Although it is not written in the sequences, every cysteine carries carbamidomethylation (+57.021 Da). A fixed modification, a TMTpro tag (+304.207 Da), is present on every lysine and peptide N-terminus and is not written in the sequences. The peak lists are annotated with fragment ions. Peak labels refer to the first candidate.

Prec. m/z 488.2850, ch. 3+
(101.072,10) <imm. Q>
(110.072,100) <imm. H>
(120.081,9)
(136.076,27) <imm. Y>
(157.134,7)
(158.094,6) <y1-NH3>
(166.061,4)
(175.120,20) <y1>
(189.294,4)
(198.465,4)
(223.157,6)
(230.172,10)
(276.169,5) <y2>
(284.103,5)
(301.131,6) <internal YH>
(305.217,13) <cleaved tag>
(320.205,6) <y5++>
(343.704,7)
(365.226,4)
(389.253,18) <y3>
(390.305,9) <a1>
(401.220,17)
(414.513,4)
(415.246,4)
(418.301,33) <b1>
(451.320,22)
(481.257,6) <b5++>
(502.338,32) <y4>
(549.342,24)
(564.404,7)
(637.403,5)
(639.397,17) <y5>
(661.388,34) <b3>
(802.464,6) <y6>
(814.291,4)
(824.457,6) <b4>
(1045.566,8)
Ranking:
- IQDYHILTR: firm
PTMs: only the fixed ones
Calculated monoisotopic mass: 1461.8265 Da
Precursor error: +4.6 ppm
Share of listed intensity explained: 69%
Bonds covered: 7 of 8
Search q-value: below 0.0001
Source protein: Tyrosine-protein kinase JAK2 (Jak2, Q62120)
Position in protein: 218-226
Organism: Mus musculus

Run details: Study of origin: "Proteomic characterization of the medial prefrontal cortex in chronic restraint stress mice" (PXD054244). The sample originates from Mus musculus. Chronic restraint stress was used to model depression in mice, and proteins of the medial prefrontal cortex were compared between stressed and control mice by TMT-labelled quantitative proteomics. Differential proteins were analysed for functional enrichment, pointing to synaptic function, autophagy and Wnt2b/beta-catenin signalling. Recorded for this sample: material: medial prefrontal cortex. Digestion: trypsin. Tandem mass spectra were obtained on Orbitrap Fusion Lumos.